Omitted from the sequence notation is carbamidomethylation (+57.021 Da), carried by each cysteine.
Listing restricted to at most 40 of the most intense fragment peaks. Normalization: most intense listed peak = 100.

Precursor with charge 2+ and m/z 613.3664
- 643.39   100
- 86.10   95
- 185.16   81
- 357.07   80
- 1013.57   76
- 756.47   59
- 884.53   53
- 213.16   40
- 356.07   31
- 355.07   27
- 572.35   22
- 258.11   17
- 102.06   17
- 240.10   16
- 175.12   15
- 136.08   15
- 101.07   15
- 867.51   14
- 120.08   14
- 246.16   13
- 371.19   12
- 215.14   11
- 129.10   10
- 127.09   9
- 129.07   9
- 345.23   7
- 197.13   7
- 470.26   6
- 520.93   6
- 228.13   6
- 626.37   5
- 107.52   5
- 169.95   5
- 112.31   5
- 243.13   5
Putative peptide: VLEQIANLVAR
ID confidence: confident, 99%
Mods: none
Monoisotopic mass: 1224.7190 Da
Precursor mass error: -0.6 ppm
From protein: Nitrogen regulatory protein (ptsN, Q9HVV4)
Residues: 25-35
Order taken from the database: V1-L2, N7-L8
Ions assigned: y1 (175.12), y2 (246.16), y3 (345.23), y5 (572.35), y6 (643.39), y7 (756.47), y8 (884.53), y9 (1013.57), b2 (213.16), b4 (470.26), y6-NH3 (626.37), y8-NH3 (867.51), a2 (185.16), internal-LE-CO (215.14), internal-NL (228.13), internal-EQ-H2O (240.10), internal-LE (243.13), internal-EQ (258.11), internal-LEQ (371.19), imm L/I (86.10), imm Q (101.07), imm E (102.06)

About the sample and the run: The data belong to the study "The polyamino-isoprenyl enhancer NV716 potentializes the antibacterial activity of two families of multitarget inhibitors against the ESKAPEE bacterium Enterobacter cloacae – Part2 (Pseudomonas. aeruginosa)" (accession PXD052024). organism=Pseudomonas aeruginosa BWHPSA046. The protease here was trypsin. Tandem mass spectra were obtained on Q Exactive Plus. The peak lists were processed by MaxQuant, which moves fragments of known charge to their 1+ m/z.